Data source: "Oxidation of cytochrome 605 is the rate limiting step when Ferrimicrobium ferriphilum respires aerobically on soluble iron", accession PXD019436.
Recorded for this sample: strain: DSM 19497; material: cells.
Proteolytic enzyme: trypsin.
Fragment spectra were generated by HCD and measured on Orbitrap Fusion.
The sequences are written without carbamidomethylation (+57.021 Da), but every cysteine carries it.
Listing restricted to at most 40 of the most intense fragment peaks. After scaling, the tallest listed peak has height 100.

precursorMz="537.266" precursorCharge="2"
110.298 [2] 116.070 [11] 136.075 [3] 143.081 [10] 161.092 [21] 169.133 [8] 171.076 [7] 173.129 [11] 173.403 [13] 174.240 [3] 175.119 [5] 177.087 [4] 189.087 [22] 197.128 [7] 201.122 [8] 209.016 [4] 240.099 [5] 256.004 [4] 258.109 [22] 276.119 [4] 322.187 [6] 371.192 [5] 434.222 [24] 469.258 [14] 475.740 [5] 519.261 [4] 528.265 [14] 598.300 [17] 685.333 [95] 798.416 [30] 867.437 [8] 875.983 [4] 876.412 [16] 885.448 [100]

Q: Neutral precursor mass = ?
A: That works out to 1072.517 Da: (m/z − 1.00728) × 2.

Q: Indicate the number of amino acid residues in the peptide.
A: 9 residues in total.

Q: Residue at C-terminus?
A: The residue is arginine (R).

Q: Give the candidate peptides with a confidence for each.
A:
  STSLSEFFR - 0.99

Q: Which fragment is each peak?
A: 161.092 (a_2) | 171.076 (b_2-H2O) | 173.129 (internal-SL-CO) | 175.119 (y_1) | 189.087 (b_2) | 201.122 (internal-SL) | 258.109 (b_3-H2O) | 276.119 (b_3) | 322.187 (y_2) | 371.192 (b_4-H2O) | 434.222 (y_7-H2O++) | 469.258 (y_3) | 528.265 (precursor-H2O++) | 598.300 (y_4) | 685.333 (y_5) | 798.416 (y_6) | 867.437 (y_7-H2O) | 885.448 (y_7)

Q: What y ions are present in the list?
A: y1, y2, y3, y4, y5, y6 and y7.

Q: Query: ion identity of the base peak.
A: mz=885.448; ion=y_7; description=the last 7 residues (SLSEFFR), charge 1+